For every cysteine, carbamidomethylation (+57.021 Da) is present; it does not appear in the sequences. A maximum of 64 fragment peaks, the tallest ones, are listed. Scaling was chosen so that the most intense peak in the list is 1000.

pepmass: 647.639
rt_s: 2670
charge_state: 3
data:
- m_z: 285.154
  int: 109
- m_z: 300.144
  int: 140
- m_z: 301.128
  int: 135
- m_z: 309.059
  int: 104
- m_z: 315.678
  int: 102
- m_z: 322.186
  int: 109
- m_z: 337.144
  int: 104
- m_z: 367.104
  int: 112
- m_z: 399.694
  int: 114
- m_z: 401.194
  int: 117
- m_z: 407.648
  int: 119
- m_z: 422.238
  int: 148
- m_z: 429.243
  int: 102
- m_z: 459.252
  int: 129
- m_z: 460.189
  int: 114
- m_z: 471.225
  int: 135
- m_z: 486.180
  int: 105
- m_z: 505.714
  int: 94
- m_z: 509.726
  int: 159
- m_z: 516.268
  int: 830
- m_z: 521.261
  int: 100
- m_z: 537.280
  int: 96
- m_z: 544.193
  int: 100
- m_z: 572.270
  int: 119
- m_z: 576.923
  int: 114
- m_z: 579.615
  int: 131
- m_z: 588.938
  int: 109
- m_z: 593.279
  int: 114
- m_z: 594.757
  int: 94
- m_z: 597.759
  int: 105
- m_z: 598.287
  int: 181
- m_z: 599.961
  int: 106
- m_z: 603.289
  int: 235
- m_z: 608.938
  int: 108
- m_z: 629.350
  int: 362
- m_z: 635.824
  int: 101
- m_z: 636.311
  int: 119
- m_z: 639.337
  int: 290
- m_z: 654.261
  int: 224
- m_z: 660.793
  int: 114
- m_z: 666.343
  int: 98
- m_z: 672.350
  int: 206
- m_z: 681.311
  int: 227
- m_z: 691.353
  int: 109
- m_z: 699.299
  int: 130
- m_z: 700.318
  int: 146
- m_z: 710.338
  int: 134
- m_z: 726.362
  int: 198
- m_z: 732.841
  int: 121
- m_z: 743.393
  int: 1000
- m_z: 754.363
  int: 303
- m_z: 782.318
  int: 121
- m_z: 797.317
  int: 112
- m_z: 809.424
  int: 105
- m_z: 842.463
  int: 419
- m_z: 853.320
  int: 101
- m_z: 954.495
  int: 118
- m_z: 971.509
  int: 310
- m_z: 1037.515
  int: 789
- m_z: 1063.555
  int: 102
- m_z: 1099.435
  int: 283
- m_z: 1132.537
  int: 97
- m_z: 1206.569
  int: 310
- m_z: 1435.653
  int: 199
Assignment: VPM(+15.99)M(+15.99)YQSTEVNIGHFR
ID confidence: 99%
Molecular formula: C84H129N23O26S2 | Bond coverage: 9 of 15 | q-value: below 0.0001 | Neutral mass: 1939.895 Da | Order not shown by the fragments: V1-Y5, S7-T8, F15-R16
Peak assignments: 285.154 -> internal-NIG, 322.186 -> y2, 459.252 -> y3, 516.268 -> y4, 629.350 -> y5, 654.261 -> b5, 726.362 -> y6-NH3, 743.393 -> y6, 782.318 -> b6, 842.463 -> y7, 971.509 -> y8, 1099.435 -> b9

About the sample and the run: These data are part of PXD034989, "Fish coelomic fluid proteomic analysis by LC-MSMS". The sample was digested using trypsin. Instrument: timsTOF Pro.